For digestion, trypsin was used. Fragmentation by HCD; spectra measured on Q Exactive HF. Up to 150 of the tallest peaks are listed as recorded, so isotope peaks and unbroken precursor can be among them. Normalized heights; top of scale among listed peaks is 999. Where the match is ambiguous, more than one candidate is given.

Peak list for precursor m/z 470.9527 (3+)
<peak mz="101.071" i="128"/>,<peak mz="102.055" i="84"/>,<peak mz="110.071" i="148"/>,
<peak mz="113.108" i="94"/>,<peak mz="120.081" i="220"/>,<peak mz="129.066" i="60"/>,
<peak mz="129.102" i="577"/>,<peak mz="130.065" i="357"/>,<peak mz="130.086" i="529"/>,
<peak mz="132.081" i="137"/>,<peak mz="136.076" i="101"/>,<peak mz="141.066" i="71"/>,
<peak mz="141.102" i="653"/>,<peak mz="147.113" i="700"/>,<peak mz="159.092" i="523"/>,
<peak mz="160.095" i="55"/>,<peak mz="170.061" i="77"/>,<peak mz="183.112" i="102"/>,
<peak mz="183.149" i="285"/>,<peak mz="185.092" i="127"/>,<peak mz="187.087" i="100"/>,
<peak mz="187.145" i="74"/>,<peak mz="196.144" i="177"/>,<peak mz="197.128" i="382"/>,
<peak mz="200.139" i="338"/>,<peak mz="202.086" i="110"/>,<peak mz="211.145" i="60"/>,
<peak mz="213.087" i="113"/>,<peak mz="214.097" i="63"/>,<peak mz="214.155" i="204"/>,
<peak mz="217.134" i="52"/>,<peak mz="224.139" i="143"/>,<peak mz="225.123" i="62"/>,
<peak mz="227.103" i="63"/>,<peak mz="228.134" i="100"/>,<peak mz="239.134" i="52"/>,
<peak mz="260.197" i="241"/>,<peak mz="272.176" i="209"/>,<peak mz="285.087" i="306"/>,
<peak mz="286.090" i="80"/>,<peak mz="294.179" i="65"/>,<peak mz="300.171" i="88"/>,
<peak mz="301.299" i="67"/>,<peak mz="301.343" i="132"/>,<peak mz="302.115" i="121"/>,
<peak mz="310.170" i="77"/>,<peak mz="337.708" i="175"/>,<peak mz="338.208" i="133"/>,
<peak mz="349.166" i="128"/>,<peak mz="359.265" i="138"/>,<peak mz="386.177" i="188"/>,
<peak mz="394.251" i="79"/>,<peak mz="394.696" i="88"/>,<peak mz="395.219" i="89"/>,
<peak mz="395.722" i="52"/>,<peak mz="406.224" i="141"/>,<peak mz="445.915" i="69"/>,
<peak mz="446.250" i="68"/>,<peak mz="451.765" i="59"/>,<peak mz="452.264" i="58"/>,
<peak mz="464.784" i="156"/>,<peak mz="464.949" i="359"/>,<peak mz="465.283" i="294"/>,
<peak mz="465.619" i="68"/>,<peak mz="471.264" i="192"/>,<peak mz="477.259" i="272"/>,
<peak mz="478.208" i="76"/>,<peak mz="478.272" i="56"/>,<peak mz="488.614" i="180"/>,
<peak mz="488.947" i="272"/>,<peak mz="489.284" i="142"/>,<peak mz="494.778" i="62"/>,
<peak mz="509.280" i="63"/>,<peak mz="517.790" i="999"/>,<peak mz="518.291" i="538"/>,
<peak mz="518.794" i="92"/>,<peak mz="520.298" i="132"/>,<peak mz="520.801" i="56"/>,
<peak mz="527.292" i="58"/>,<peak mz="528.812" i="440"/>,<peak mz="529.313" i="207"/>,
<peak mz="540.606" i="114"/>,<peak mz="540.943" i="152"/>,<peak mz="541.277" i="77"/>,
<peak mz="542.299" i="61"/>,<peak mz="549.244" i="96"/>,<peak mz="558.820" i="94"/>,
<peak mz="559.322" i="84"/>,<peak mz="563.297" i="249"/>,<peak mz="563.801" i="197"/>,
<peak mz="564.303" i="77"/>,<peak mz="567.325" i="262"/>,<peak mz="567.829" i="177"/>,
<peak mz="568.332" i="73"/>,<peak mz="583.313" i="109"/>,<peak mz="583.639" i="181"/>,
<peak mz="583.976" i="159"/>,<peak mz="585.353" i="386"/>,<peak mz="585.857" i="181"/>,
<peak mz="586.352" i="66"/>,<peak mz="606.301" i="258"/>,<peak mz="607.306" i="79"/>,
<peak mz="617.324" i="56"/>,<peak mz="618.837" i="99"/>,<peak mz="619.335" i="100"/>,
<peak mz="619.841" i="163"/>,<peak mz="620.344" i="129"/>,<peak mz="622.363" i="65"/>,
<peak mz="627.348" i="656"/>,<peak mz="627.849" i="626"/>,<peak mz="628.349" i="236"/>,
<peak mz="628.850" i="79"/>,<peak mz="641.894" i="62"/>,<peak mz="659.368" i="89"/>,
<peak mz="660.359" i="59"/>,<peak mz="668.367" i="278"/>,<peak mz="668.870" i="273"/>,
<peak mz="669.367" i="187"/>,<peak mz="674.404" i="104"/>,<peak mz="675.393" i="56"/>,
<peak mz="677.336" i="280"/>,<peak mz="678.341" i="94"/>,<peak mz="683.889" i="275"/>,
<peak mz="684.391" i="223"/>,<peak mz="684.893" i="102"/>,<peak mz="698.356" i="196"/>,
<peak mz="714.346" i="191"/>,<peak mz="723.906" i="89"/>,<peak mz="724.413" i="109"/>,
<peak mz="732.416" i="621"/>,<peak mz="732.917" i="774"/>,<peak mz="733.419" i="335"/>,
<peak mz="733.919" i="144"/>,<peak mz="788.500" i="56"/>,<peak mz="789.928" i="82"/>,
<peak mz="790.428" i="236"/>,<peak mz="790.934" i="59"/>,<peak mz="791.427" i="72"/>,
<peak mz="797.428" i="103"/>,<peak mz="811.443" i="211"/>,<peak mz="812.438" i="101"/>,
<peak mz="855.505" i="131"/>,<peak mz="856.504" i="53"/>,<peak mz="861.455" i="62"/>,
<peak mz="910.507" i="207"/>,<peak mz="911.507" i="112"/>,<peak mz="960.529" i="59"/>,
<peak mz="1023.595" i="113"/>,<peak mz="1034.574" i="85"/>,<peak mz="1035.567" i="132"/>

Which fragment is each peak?
y1 +K	147.11
y2 +L	260.20
y3 +V	359.27
y6 +NAD	659.37
y8++ +RL	464.78
y9++ +Q	528.81
y10++ +I	585.35
y11++ +L	641.89
y1-H2O	129.10
y1-NH3	130.09
y9-NH3++	520.30
b2-H2O	224.14
b2-NH3	225.12
b5-NH3	622.36
b9-H2O	1034.57
b9-NH3	1035.57
b9-H2O++	517.79
b10-H2O++	567.33
a1	101.07
a2	214.16
prec-H2O+++	464.95
prec-H2O+++ M+1	465.28
prec-H2O+++ M+2	465.62
b9-H2O++ M+1	518.29
b9-H2O++ M+2	518.79
y9-NH3++ M+1	520.80
y9++ M+1	529.31
b10-H2O++ M+1	567.83
b10-H2O++ M+2	568.33
y10++ M+1	585.86

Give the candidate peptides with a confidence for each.
QLIQRLNADVLK [99%]

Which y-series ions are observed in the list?
y1, y2, y3, y6, y8, y9, y10 and y11.